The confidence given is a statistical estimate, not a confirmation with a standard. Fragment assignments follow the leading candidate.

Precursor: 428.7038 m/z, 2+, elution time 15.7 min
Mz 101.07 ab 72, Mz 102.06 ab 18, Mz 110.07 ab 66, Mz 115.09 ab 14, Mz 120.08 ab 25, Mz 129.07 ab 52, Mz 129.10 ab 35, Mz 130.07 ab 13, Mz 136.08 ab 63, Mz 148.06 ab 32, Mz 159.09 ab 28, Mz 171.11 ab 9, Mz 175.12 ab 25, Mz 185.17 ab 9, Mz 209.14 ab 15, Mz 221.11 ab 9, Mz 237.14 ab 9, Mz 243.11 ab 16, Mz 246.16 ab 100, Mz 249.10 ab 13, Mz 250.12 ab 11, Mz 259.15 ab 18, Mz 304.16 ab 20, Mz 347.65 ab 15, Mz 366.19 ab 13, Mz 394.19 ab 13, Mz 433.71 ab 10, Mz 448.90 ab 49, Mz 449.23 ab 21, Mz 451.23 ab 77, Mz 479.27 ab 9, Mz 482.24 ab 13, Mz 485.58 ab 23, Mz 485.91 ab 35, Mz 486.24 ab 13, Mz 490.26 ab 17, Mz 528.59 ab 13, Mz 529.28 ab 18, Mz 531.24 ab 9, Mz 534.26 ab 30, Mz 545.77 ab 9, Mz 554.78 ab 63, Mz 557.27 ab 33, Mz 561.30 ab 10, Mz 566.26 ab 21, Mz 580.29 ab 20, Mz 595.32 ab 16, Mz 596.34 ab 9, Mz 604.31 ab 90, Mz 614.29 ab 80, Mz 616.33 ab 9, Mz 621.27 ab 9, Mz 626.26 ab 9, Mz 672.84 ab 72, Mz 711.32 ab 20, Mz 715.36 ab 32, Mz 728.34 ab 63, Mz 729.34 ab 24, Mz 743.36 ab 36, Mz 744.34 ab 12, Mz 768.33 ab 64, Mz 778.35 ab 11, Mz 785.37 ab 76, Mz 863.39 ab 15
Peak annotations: 148.06 [y1]; 304.16 [y2]; 451.23 [y3]; 614.29 [y4]; 728.34 [y5]; 785.37 [y6]; 129.07 [b2]; 243.11 [b3]; 711.32 [y5-NH3]; 768.33 [y6-NH3]; 101.07 [a2]; 102.06 [E immonium]; 120.08 [F immonium]; 136.08 [Y immonium]
Sequences that fit:
1. AGNYFRE (high, 99%)
Mods: none | Calculated mass: 855.3875 Da | Error: +6.5 ppm | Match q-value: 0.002 | Cleavage: one end was not made by the enzyme | Residues the ladder does not order: none

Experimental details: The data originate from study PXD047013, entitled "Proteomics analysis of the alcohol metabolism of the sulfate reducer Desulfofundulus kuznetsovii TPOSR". The analysed material came from Desulfofundulus sp. TPOSR. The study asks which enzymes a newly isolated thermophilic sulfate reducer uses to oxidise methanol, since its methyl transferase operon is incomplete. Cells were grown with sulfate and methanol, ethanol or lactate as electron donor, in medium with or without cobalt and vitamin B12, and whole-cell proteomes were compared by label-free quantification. Sample conditions: strain: TPOSR (DSM 110707); genome: GCF_011393055.1; material: cells; treatment: methanol (20 mM) as electron donor; time: mid-exponential phase. Protein cleavage by trypsin. Run on Orbitrap Exploris 480, fragmented with HCD.